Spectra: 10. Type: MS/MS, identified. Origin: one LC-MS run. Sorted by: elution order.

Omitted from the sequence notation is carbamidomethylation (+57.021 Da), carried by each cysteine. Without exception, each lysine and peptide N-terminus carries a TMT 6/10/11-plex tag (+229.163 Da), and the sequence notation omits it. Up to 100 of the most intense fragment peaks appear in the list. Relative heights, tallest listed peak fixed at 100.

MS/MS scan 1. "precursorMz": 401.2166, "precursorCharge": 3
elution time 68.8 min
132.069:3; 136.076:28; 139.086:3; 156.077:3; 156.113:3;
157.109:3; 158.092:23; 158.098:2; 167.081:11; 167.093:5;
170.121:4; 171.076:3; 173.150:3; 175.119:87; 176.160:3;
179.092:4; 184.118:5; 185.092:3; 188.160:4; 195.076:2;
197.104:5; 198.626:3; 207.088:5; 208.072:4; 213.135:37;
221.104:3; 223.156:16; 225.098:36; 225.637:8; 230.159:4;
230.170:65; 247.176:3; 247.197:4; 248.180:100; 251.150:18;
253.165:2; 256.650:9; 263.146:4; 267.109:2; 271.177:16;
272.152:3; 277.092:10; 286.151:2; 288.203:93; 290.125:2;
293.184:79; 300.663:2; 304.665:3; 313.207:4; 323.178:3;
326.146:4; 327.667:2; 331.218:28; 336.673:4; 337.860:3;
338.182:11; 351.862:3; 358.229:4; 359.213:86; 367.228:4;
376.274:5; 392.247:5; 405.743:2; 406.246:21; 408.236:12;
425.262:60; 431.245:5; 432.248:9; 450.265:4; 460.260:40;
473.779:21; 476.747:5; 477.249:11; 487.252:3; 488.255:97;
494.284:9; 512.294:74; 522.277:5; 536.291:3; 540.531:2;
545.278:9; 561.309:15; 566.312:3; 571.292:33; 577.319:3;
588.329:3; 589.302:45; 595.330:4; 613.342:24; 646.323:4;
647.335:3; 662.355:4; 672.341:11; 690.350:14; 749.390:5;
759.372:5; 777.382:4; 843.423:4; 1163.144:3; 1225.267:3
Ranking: {"EETTSHLR": "secure, 99%"}
Formula: C47[13C]4H85N14[15N]O18 | Calculated mass: 1200.6302 Da | Explained intensity: 67% | Precursor neutral mass: 1200.628 Da
Peaks accounted for: 157.109 (y1-H2O), 158.092 (y1-NH3), 175.119 (y1), 197.104 (internal SH-CO), 207.088 (internal SH-H2O), 213.135 (y3(2+)), 223.156 (internal HL-CO), 225.098 (internal SH), 230.170 (intact tag), 251.150 (internal HL), 256.650 (y4(2+)), 271.177 (y2-NH3), 288.203 (y2), 326.146 (internal TSH), 331.218 (a1), 338.182 (internal SHL), 359.213 (b1), 408.236 (y3-NH3), 425.262 (y3), 460.260 (a2), 488.255 (b2), 494.284 (y4-H2O), 512.294 (y4), 561.309 (a3), 571.292 (b3-H2O), 589.302 (b3), 595.330 (y5-H2O), 613.342 (y5), 662.355 (a4), 672.341 (b4-H2O), 690.350 (b4), 749.390 (a5), 759.372 (b5-H2O), 777.382 (b5)

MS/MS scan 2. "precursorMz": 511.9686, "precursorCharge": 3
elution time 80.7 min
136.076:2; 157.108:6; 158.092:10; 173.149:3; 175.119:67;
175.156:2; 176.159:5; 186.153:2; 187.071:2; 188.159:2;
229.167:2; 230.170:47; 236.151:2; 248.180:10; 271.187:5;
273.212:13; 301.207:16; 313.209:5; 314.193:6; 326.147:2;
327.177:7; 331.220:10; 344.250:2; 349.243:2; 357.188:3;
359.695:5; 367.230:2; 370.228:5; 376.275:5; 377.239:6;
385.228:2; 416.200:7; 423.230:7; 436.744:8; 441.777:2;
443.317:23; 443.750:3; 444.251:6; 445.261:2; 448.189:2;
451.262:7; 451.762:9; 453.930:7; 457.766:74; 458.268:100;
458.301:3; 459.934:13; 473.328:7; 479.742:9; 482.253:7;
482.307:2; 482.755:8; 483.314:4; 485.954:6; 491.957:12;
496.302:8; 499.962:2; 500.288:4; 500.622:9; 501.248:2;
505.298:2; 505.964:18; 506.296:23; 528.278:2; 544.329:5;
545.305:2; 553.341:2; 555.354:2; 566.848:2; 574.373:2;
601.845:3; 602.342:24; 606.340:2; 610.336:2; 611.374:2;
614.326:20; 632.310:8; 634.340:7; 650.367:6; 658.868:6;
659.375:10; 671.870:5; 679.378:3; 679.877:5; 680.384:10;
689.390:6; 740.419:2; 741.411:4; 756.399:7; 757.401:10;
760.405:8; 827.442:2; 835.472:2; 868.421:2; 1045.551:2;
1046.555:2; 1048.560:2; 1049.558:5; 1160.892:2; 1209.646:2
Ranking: {"FQEKPDRR": "secure, 98%"}
Formula: C62[13C]8H114N18[15N]2O18 | Calculated mass: 1532.8829 Da | Explained intensity: 29% | Precursor neutral mass: 1532.884 Da
Peaks accounted for: 157.108 (y1-H2O), 158.092 (y1-NH3), 175.119 (y1), 230.170 (intact tag), 313.209 (y2-H2O), 314.193 (y2-NH3), 331.220 (y2), 349.243 (a1), 377.239 (b1), 441.777 (y5-H2O(2+)), 496.302 (b4(2+)), 505.298 (b2), 505.964 (precursor-H2O(3+)), 506.296 (precursor-NH3(3+)), 602.342 (b6(2+)), 606.340 (a3), 634.340 (b3)

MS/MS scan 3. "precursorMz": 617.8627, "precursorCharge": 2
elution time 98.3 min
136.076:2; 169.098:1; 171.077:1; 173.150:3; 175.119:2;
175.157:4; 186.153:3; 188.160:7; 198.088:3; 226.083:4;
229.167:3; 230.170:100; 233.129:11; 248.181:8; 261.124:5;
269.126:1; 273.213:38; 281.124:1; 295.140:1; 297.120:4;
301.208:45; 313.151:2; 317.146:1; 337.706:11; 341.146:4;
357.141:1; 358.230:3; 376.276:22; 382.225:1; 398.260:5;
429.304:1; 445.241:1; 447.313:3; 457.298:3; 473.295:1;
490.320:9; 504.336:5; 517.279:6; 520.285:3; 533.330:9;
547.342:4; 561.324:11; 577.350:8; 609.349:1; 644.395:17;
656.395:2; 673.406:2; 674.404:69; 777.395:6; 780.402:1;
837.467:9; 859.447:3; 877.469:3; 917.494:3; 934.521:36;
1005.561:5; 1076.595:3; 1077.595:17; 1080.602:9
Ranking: {"APYPSNK": "secure, 99%"}
Formula: C51[13C]8H93N11[15N]2O15 | Calculated mass: 1233.7123 Da | Explained intensity: 73% | Precursor neutral mass: 1233.711 Da
Peaks accounted for: 136.076 (imm. Y), 230.170 (intact tag), 233.129 (internal PY-CO), 261.124 (internal PY), 273.213 (a1), 301.208 (b1), 337.706 (y4(2+)), 376.276 (y1), 398.260 (b2), 473.295 (y2-NH3), 490.320 (y2), 533.330 (a3), 561.324 (b3), 577.350 (y3), 609.349 (precursor-NH3(2+)), 656.395 (y4-H2O), 674.404 (y4), 837.467 (y5), 859.447 (b6), 917.494 (y6-NH3), 934.521 (y6)

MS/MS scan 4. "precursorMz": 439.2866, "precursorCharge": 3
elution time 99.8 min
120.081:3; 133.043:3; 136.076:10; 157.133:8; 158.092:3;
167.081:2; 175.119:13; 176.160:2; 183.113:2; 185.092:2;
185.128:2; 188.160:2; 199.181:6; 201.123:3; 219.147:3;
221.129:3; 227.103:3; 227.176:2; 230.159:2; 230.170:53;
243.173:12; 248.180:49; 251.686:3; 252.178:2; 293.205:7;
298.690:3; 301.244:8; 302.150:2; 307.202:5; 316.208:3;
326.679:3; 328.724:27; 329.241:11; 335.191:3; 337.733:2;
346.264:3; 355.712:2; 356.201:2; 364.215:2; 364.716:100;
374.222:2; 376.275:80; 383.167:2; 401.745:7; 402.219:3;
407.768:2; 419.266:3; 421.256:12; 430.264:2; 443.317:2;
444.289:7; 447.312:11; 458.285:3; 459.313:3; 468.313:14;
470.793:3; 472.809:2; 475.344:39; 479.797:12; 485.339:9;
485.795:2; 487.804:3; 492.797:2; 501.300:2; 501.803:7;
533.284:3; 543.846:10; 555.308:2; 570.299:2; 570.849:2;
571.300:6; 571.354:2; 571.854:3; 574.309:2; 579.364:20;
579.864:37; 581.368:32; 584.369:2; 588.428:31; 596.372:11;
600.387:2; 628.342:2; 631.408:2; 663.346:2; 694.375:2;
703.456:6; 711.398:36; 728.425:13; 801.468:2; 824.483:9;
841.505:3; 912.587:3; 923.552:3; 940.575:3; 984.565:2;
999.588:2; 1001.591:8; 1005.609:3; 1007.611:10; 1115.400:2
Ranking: {"VRQDLVK": "secure, 99%"}
Formula: C53[13C]8H108N14[15N]2O15 | Calculated mass: 1314.8389 Da | Explained intensity: 53% | Precursor neutral mass: 1314.838 Da
Peaks accounted for: 230.170 (intact tag), 243.173 (b2(2+)), 298.690 (b3-NH3(2+)), 301.244 (a1), 307.202 (b3(2+)), 329.241 (b1), 355.712 (b4-H2O(2+)), 356.201 (b4-NH3(2+)), 364.716 (b4(2+)), 376.275 (y1), 421.256 (b5(2+)), 468.313 (b2-NH3), 470.793 (b6(2+)), 475.344 (y2), 485.339 (b2), 485.795 (y6-NH3(2+)), 588.428 (y3), 596.372 (b3-NH3), 703.456 (y4), 711.398 (b4-NH3), 728.425 (b4), 824.483 (b5-NH3), 841.505 (b5), 912.587 (a6), 923.552 (b6-NH3), 940.575 (b6)

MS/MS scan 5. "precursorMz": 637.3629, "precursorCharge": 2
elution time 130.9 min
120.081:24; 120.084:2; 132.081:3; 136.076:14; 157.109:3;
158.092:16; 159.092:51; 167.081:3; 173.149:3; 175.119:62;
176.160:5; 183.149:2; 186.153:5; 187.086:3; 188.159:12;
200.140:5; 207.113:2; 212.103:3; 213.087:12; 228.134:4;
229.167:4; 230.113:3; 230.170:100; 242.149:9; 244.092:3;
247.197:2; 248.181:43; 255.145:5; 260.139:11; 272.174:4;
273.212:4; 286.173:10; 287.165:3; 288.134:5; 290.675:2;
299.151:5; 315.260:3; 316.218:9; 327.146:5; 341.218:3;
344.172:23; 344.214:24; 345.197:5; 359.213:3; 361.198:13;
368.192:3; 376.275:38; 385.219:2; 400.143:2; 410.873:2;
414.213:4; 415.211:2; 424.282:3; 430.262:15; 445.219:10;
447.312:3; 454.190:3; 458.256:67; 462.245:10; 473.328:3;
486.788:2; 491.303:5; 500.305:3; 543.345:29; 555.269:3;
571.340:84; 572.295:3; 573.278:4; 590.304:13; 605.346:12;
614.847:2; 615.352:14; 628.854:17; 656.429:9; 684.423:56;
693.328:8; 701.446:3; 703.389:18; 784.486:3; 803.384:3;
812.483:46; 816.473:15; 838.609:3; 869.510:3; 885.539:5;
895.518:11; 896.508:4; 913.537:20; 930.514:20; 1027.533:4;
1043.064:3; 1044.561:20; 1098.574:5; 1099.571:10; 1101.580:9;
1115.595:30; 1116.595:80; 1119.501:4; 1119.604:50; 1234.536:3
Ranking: {"NNIIQTWR": "secure, 99%"}
Formula: C54[13C]4H93N16[15N]O15 | Calculated mass: 1272.7142 Da | Explained intensity: 60% | Precursor neutral mass: 1272.711 Da
Peaks accounted for: 157.109 (y1-H2O), 158.092 (y1-NH3), 159.092 (imm. W), 175.119 (y1), 200.140 (internal NI-CO), 212.103 (internal QT-H2O), 228.134 (internal NI), 230.113 (internal QT), 230.170 (intact tag), 242.149 (internal IQ), 260.139 (internal TW-CO), 288.134 (internal TW), 316.218 (a1), 341.218 (internal NII), 344.172 (y2-NH3), 344.214 (b1), 361.198 (y2), 430.262 (a2), 445.219 (y3-NH3), 458.256 (b2), 462.245 (y3), 543.345 (a3), 571.340 (b3), 572.295 (y4-H2O), 573.278 (y4-NH3), 590.304 (y4), 628.854 (precursor-NH3(2+)), 656.429 (a4), 684.423 (b4), 703.389 (y5), 784.486 (a5), 812.483 (b5), 816.473 (y6), 885.539 (a6), 895.518 (b6-H2O), 896.508 (b6-NH3), 913.537 (b6), 930.514 (y7)

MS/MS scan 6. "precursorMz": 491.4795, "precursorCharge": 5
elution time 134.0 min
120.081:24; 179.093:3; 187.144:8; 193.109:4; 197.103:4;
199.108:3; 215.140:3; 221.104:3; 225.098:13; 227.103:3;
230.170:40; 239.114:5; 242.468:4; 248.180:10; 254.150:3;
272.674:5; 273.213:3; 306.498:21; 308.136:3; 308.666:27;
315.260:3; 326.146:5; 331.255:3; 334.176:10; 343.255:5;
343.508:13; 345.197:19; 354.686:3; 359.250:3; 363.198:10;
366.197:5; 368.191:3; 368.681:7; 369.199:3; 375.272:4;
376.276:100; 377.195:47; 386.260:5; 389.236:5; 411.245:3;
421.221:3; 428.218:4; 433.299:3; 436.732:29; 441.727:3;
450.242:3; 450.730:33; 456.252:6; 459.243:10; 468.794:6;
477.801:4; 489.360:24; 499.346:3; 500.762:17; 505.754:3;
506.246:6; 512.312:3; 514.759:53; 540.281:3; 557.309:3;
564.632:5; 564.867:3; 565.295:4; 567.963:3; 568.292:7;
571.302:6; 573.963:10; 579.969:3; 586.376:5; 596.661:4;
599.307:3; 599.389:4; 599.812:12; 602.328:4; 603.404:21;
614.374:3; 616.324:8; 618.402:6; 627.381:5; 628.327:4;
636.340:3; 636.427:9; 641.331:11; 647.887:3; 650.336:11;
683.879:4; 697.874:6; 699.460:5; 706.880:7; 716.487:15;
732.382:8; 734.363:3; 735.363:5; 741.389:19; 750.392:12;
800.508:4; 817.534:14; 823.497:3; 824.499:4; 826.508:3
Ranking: {"DRDHFQLGTLSHTLNIK": "secure, 99%"}
Formula: C103[13C]8H179N29[15N]2O31 | Calculated mass: 2452.3592 Da | Explained intensity: 67% | Precursor neutral mass: 2452.361 Da
Peaks accounted for: 120.081 (imm. F), 187.144 (internal TL-CO), 197.103 (internal SH-CO), 215.140 (internal TL), 221.104 (internal HT-H2O), 225.098 (internal SH), 230.170 (intact tag), 239.114 (internal HT), 308.136 (internal SHT-H2O), 308.666 (b3(2+)), 326.146 (internal SHT), 343.508 (b6(3+)), 345.197 (b1), 359.250 (y1-NH3), 368.191 (b4-H2O(2+)), 368.681 (b4-NH3(2+)), 376.276 (y1), 377.195 (b4(2+)), 441.727 (b5-H2O(2+)), 450.730 (b5(2+)), 468.794 (y6-H2O(2+)), 477.801 (y6(2+)), 489.360 (y2), 505.754 (b6-H2O(2+)), 506.246 (b6-NH3(2+)), 512.312 (y7-H2O(2+)), 514.759 (b6(2+)), 571.302 (b7(2+)), 579.969 (b13(3+)), 586.376 (y3-NH3), 599.812 (b8(2+)), 603.404 (y3), 616.324 (b3), 641.331 (b9-H2O(2+)), 647.887 (y10-H2O(2+)), 650.336 (b9(2+)), 697.874 (b10-H2O(2+)), 699.460 (y4-NH3), 706.880 (b10(2+)), 716.487 (y4), 741.389 (b11-H2O(2+)), 750.392 (b11(2+)), 800.508 (y5-NH3), 817.534 (y5)

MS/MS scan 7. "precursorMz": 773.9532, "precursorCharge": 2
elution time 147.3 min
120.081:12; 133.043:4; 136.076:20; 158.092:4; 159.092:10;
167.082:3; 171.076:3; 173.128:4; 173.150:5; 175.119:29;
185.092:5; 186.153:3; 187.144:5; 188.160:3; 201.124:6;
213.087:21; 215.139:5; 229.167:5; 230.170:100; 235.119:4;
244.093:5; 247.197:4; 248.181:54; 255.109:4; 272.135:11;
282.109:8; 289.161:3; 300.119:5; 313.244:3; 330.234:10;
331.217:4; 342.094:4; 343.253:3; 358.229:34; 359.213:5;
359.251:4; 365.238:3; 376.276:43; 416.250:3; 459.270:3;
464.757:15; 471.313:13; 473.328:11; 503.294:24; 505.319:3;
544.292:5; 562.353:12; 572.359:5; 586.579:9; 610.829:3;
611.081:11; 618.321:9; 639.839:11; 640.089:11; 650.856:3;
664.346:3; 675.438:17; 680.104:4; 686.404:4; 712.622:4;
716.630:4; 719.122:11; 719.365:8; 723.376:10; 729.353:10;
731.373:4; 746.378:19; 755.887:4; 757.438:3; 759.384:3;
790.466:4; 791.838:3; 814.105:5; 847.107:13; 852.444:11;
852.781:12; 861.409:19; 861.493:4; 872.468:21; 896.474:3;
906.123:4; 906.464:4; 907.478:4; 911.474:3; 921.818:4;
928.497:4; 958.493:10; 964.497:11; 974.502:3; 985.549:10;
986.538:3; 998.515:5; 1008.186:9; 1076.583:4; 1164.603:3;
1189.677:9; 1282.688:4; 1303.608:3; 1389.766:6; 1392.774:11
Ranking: {"QITNADLWK": "secure, 99%"}
Formula: C65[13C]8H117N15[15N]2O19 | Calculated mass: 1545.8921 Da | Explained intensity: 33% | Precursor neutral mass: 1545.892 Da
Peaks accounted for: 159.092 (imm. W), 230.170 (intact tag), 330.234 (a1), 358.229 (b1), 359.251 (y1-NH3), 376.276 (y1), 471.313 (b2), 562.353 (y2), 572.359 (b3), 675.438 (y3), 686.404 (b4), 757.438 (b5), 790.466 (y4), 872.468 (b6), 985.549 (b7), 1076.583 (y7), 1189.677 (y8)

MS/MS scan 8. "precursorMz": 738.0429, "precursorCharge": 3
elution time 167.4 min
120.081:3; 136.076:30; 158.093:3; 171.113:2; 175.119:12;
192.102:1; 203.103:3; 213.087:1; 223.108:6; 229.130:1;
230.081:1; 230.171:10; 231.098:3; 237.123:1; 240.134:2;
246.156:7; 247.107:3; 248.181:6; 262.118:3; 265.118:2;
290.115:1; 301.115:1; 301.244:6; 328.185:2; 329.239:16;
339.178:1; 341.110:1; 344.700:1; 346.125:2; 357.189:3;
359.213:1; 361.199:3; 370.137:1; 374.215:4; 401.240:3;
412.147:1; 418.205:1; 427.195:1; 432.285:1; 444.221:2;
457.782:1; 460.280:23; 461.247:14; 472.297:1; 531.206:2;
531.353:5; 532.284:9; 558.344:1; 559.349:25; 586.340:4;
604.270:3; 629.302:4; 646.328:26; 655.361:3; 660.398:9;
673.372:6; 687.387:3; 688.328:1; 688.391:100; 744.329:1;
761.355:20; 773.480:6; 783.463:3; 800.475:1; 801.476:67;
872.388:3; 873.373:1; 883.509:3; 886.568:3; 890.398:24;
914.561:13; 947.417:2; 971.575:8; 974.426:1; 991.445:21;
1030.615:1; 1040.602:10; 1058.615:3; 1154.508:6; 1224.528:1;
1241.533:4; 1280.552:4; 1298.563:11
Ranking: {"VMVELLGSYTEDNASQAR": "secure, 99%"}
Formula: C91[13C]4H155N24[15N]O33S | Calculated mass: 2211.1044 Da | Explained intensity: 88% | Precursor neutral mass: 2211.107 Da
Peaks accounted for: 136.076 (imm. Y), 158.093 (y1-NH3), 171.113 (internal LG), 175.119 (y1), 203.103 (internal TE-CO), 213.087 (internal TE-H2O), 229.130 (y2-NH3), 230.171 (intact tag), 231.098 (internal TE), 237.123 (internal YT-CO), 246.156 (y2), 247.107 (internal YT-H2O), 265.118 (internal YT), 301.115 (internal DNA), 301.244 (a1), 329.239 (b1), 346.125 (internal TED), 357.189 (y3-NH3), 374.215 (y3), 432.285 (a2), 444.221 (y4-NH3), 460.280 (b2), 461.247 (y4), 531.353 (a3), 532.284 (y5), 559.349 (b3), 629.302 (y6-NH3), 646.328 (y6), 660.398 (a4), 688.391 (b4), 744.329 (y7-NH3), 761.355 (y7), 773.480 (a5), 783.463 (b5-H2O), 801.476 (b5), 872.388 (y8-H2O), 873.373 (y8-NH3), 886.568 (a6), 890.398 (y8), 914.561 (b6), 971.575 (b7), 974.426 (y9-NH3), 991.445 (y9), 1030.615 (a8), 1040.602 (b8-H2O), 1058.615 (b8), 1154.508 (y10), 1241.533 (y11), 1280.552 (y12-H2O), 1298.563 (y12)

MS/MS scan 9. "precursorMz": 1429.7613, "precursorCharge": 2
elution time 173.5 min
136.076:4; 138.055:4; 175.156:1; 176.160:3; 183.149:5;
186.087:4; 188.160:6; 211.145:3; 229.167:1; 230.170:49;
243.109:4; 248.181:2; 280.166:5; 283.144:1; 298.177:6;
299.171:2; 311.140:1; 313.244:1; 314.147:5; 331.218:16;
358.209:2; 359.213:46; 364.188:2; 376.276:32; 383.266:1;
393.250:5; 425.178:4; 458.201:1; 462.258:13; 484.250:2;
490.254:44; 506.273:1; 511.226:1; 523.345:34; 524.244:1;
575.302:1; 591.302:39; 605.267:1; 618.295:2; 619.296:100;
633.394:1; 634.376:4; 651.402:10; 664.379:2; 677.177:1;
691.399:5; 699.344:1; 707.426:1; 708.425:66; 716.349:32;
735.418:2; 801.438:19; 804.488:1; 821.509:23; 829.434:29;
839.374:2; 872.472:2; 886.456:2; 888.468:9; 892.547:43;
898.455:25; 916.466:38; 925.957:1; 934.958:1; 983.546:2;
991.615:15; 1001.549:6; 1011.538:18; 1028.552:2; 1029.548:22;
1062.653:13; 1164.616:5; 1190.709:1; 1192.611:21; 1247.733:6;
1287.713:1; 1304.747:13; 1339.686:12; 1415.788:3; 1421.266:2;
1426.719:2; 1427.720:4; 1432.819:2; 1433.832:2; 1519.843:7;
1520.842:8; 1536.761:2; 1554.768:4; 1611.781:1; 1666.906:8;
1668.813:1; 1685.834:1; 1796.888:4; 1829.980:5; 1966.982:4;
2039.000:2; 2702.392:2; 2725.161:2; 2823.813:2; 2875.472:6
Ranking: {"EMEPISIYFSQGGQAVAIGQFK": "secure, 99%"}
Formula: C125[13C]8H206N28[15N]2O37S | Calculated mass: 2857.5090 Da | Explained intensity: 92% | Precursor neutral mass: 2857.508 Da
Peaks accounted for: 136.076 (imm. Y), 183.149 (internal PI-CO), 186.087 (internal QG), 211.145 (internal PI), 230.170 (intact tag), 243.109 (internal QGG), 280.166 (internal PIS-H2O), 283.144 (internal YF-CO), 298.177 (internal PIS), 299.171 (internal QAV), 311.140 (internal YF), 314.147 (internal GGQA), 331.218 (a1), 359.213 (b1), 364.188 (internal SIY), 376.276 (y1), 462.258 (a2), 490.254 (b2), 523.345 (y2), 591.302 (a3), 619.296 (b3), 633.394 (y3-H2O), 634.376 (y3-NH3), 651.402 (y3), 691.399 (y4-NH3), 708.425 (y4), 716.349 (b4), 801.438 (a5), 804.488 (y5-NH3), 821.509 (y5), 829.434 (b5), 888.468 (a6), 892.547 (y6), 898.455 (b6-H2O), 916.466 (b6), 991.615 (y7), 1001.549 (a7), 1011.538 (b7-H2O), 1029.548 (b7), 1062.653 (y8), 1164.616 (a8), 1190.709 (y9), 1192.611 (b8), 1247.733 (y10), 1304.747 (y11), 1339.686 (b9), 1415.788 (y12-NH3), 1426.719 (b10), 1432.819 (y12), 1433.832 (y12+i), 1519.843 (y13), 1520.842 (y13+i), 1536.761 (b11-H2O), 1554.768 (b11), 1611.781 (b12), 1666.906 (y14), 1668.813 (b13), 1796.888 (b14), 1829.980 (y15), 1966.982 (b16)

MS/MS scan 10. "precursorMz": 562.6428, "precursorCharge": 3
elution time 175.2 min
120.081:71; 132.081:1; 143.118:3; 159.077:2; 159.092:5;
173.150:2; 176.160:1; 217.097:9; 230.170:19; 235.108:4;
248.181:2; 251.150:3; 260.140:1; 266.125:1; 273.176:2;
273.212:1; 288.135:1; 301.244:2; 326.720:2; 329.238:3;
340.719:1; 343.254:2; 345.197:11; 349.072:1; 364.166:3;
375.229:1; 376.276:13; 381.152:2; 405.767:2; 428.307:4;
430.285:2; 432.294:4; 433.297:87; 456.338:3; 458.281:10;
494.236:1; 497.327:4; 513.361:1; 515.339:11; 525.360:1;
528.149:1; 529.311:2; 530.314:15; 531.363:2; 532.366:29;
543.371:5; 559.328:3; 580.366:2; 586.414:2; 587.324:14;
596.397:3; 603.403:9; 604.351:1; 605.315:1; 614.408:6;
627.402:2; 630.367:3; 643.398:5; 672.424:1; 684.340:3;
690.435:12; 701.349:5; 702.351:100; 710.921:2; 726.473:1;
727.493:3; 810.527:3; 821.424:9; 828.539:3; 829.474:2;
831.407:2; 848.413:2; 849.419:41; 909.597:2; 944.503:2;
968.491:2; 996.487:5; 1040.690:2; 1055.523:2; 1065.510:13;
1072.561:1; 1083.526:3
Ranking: {"DLEDFFSAVGK": "secure, 99%"}
Formula: C72[13C]8H122N14[15N]2O23 | Calculated mass: 1684.9078 Da | Explained intensity: 78% | Precursor neutral mass: 1684.907 Da
Peaks accounted for: 120.081 (imm. F), 159.077 (internal SA), 217.097 (internal FS-H2O), 230.170 (intact tag), 235.108 (internal FS), 345.197 (b1), 376.276 (y1), 430.285 (a2), 433.297 (y2), 458.281 (b2), 515.339 (y3-NH3), 532.366 (y3), 559.328 (a3), 587.324 (b3), 603.403 (y4), 672.424 (y5-H2O), 684.340 (b4-H2O), 690.435 (y5), 702.351 (b4), 821.424 (a5), 831.407 (b5-H2O), 849.419 (b5), 968.491 (a6), 996.487 (b6), 1055.523 (a7), 1065.510 (b7-H2O), 1083.526 (b7)

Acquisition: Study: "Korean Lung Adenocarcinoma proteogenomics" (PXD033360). Sample origin: Homo sapiens. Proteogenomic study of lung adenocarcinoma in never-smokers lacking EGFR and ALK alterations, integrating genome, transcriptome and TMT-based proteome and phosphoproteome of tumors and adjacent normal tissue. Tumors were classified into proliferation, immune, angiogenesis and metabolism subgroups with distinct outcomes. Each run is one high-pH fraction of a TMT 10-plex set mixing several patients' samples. Recorded for this sample: material: lung tissue; clinical group: never-smoker lung adenocarcinoma without EGFR or ALK alteration; extract: tryptic peptides, high-pH reversed-phase fraction, global proteome; fraction: 7. Proteins were proteolysed with trypsin. Precursors were fragmented using HCD; instrument: Q Exactive.